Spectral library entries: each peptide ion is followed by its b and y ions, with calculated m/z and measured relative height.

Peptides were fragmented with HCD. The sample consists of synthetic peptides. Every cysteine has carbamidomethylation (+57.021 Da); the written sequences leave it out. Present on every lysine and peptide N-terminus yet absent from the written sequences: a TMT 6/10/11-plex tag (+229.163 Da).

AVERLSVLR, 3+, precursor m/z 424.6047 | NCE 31
175.119 = 100 y1;
288.203 = 13 y2;
301.207 = 18 b1;
343.213 = 32 b4^2+;
372.248 = 33 y6^2+;
387.271 = 18 y3;
400.276 = 41 b2;
443.271 = 33 b6^2+;
474.303 = 72 y4;
486.303 = 10 y8^2+;
492.806 = 60 b7^2+;
529.318 = 30 b3;
549.348 = 51 b8^2+;
587.388 = 60 y5;
984.604 = 6 b7

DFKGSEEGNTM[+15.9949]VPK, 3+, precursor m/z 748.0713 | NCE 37
237.168 = 4 y2^2+;
345.197 = 12 b1;
376.276 = 14 y1;
425.265 = 3 b3^2+;
453.776 = 1 b4^2+;
473.328 = 100 y2;
492.266 = 2 b2;
497.292 = 3 b5^2+;
561.813 = 12 b6^2+;
572.397 = 10 y3;
626.335 = 14 b7^2+;
654.845 = 11 b8^2+;
711.867 = 23 b9^2+;
719.432 = 1 y4;
762.391 = 17 b10^2+;
835.908 = 4 b11^2+;
849.523 = 2 b3;
885.443 = 1 b12^2+;
1122.620 = 2 b6;
1251.662 = 2 b7;
1422.727 = 3 b9;
1523.774 = 1 b10

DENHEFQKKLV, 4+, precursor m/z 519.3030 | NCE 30
231.170 = 2 y2;
345.197 = 13 b1;
363.174 = 54 b4^2+;
427.696 = 57 b5^2+;
473.347 = 12 y4^2+;
474.240 = 21 b2;
501.230 = 6 b6^2+;
534.324 = 5 y9^3+;
537.376 = 30 y5^2+;
565.259 = 4 b7^2+;
588.283 = 63 b3;
588.428 = 7 y3;
610.910 = 100 y6^2+;
675.431 = 45 y7^2+;
725.342 = 6 b4

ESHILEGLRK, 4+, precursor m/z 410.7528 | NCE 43
266.692 = 2 y2^2+;
292.156 = 20 b3^2+;
323.234 = 2 y3^2+;
348.698 = 4 b4^2+;
351.745 = 32 y4^2+;
359.213 = 78 b1;
376.276 = 35 y1;
416.266 = 12 y5^2+;
446.245 = 100 b2;
472.808 = 51 y6^2+;
529.350 = 21 y7^2+;
583.304 = 42 b3;
696.388 = 1 b4

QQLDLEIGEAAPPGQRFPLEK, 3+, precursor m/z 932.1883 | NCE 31
358.229 = 30 b1;
376.276 = 29 y1;
486.287 = 20 b2;
505.318 = 7 y2;
509.816 = 3 y6^2+;
599.371 = 18 b3;
650.882 = 4 y9^2+;
699.409 = 100 y10^2+;
714.398 = 64 b4;
734.927 = 17 y11^2+;
770.446 = 48 y12^2+;
827.482 = 18 b5;
834.967 = 7 y13^2+;
862.524 = 11 y5;
863.478 = 24 y14^2+;
920.020 = 31 y15^2+;
956.525 = 58 b6;
967.021 = 12 b16^2+;
984.541 = 13 y16^2+;
1040.555 = 11 b17^2+;
1041.083 = 78 y17^2+;
1069.609 = 23 b7;
1098.597 = 26 y18^2+;
1126.631 = 10 b8;
1145.623 = 4 b19^2+;
1155.139 = 21 y19^2+;
1203.705 = 2 y8;
1210.145 = 22 b20^2+;
1219.168 = 37 y20^2+;
1255.673 = 24 b9;
1300.757 = 10 y9;
1326.710 = 19 b10;
1397.747 = 73 b11;
1468.847 = 4 y11;
1725.948 = 3 y14

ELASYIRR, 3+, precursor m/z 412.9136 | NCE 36
166.114 = 1 y2^2+;
175.119 = 100 y1;
222.656 = 6 y3^2+;
304.187 = 6 y4^2+;
331.220 = 20 y2;
347.703 = 8 y5^2+;
359.213 = 78 b1;
383.222 = 10 y6^2+;
439.764 = 25 y7^2+;
444.304 = 20 y3;
472.297 = 78 b2;
531.811 = 9 b7^2+;
543.334 = 47 b3;
607.367 = 4 y4;
630.366 = 39 b4;
694.399 = 9 y5;
765.437 = 11 y6;
793.429 = 9 b5;
878.521 = 4 y7;
906.513 = 4 b6

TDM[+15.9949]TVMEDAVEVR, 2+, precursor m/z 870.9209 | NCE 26
175.119 = 33 y1;
274.187 = 85 y2;
331.218 = 18 b1;
446.245 = 59 b2;
573.336 = 100 y5;
688.362 = 12 y6;
793.396 = 14 b5;
817.405 = 22 y7;
948.445 = 14 y8;
1047.514 = 12 y9;
1053.479 = 13 b7;
1168.506 = 49 b8;
1295.597 = 15 y11;
1467.654 = 31 b11;
1566.723 = 11 b12

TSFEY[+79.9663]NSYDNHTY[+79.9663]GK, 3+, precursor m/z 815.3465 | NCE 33
331.218 = 12 b1;
376.276 = 24 y1;
389.191 = 9 y4^2+;
418.250 = 14 b2;
433.297 = 37 y2;
457.720 = 61 y5^2+;
514.742 = 58 y6^2+;
565.318 = 7 b3;
572.255 = 30 y7^2+;
653.787 = 7 y8^2+;
676.327 = 36 y3;
694.361 = 19 b4;
697.303 = 7 y9^2+;
777.375 = 100 y4;
834.332 = 15 b11^2+;
875.839 = 17 y11^2+;
914.433 = 6 y5;
937.391 = 8 b5;
1028.476 = 9 y6;
1051.433 = 15 b6;
1057.411 = 7 y14^2+;
1138.466 = 8 b7;
1143.503 = 13 y7;
1416.556 = 27 b9;
1530.599 = 12 b10